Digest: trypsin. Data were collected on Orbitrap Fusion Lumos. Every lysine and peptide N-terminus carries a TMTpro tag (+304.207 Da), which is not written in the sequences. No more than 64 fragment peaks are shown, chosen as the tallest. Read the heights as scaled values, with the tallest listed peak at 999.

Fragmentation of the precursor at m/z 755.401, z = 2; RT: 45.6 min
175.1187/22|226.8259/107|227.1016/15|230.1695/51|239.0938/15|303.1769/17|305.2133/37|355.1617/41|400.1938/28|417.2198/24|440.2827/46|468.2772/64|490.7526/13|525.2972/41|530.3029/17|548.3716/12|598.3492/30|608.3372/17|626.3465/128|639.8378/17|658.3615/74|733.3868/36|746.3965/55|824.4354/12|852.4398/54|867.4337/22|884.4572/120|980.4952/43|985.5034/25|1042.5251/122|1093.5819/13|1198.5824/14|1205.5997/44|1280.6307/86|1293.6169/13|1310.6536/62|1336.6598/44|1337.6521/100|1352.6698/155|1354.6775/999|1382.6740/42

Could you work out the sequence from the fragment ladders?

The precursor's neutral mass is 1508.787 Da, given m/z 755.401 and charge 2+.

Reading from the C-terminal end, the y series starts at water plus a proton (19.018):
y1 175.1187: +156.1009 = R
y ion 303.1769: +128.0582 = a gap (could be Q, or A + G, in either order)
y ion 417.2198: +114.0429 = N
y ion 530.3029: +113.0831 = L/I
y ion 658.3615: +128.0586 = Q
y ion 884.4572: +226.0957 = a gap (could be E + P, in either order)
y ion 985.5034: +101.0462 = T
y ion 1042.5251: +57.0217 = G
Last y -> MH+ (whole peptide): 467.27 = Y with the terminal +304.21

From a start of one proton (1.007), the b ions read from the N-terminal end:
b1 468.2772: +467.2699 = Y with the terminal +304.21
b2 525.2972: +57.0200 = G
b3 626.3465: +101.0493 = T
b5 852.4398: +226.0933 = a gap (could be E + P, in either order)
b6 980.4952: +128.0554 = Q
b7 1093.5819: +113.0867 = L/I

Together the steps give YGT[226.0933 Da]QLN[128.0582 Da]R, with each open stretch written as its mass. Leu and Ile weigh the same, so both are written L.

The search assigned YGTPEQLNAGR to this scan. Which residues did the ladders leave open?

226.0933 Da is PE, whose residues add up to 226.095.
128.0582 Da is AG, whose residues add up to 128.059.
Total: 1508.791 Da calculated, 1508.787 Da from the precursor.

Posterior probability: 99%
Peak labels: 175.1187 (y1) | 303.1769 (y3) | 305.2133 (tag ion) | 355.1617 (internal-PEQ) | 400.1938 (y4-17) | 417.2198 (y4) | 440.2827 (a1) | 468.2772 (b1) | 525.2972 (b2) | 530.3029 (y5) | 598.3492 (a3) | 608.3372 (b3-18) | 626.3465 (b3) | 658.3615 (y6) | 746.3965 (parent-18(2+)) | 852.4398 (b5) | 867.4337 (y8-17) | 884.4572 (y8) | 980.4952 (b6) | 985.5034 (y9) | 1042.5251 (y10) | 1093.5819 (b7)